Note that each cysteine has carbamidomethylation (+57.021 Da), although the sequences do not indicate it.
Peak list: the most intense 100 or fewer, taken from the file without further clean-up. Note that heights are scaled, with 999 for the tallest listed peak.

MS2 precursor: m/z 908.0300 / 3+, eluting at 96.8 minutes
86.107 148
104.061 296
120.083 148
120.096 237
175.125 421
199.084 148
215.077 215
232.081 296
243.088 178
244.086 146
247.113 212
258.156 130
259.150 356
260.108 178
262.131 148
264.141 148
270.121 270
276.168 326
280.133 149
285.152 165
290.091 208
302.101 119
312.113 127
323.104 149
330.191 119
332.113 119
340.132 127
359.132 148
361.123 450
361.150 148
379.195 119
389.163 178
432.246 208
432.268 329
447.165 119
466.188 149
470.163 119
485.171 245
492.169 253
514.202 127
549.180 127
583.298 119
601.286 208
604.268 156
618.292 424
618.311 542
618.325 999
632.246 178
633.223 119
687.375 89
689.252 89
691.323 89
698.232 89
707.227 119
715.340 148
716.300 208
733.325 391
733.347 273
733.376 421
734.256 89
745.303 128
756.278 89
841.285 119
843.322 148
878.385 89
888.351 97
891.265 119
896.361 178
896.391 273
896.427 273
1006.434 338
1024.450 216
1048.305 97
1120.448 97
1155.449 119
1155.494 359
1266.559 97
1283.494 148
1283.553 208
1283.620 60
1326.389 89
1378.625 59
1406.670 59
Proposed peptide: ACEMQNGGGCFNLGAMQYN[Deamidated]GEGVTR [99%]
PTMs: deamidation on N19
Molecular formula: C109H168N34O40S4
Precursor error: -13.1 ppm
Intensity explained: 41%
Bonds covered: 13 of 24
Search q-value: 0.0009
Explained peaks: 175.125 = y1+, 276.168 = y2+, 432.246 = y4+, 618.325 = y6+, 733.347 = y7+, 896.427 = y8+, 1024.450 = y9+, 1155.494 = y10+, 1283.553 = y12+, 232.081 = b2+, 361.123 = b3+, 492.169 = b4+, 734.256 = b6+, 258.156 = y2-H2O+, 259.150 = y2-NH3+, 601.286 = y6-NH3+, 715.340 = y7-H2O+, 716.300 = y7-NH3+, 878.385 = y8-H2O+, 1006.434 = y9-H2O+, 1266.559 = y12-NH3+, 1378.625 = y13-H2O+, 1048.305 = b10-NH3+, 260.108 = int GAM, 302.101 = int N[Deamidated]GE, 549.180 = int CEMQ, 120.083 = imm F

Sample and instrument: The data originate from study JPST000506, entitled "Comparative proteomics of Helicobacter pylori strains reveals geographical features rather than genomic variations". The sample: organism: Helicobacter pylori. Enzyme used for proteolysis: trypsin.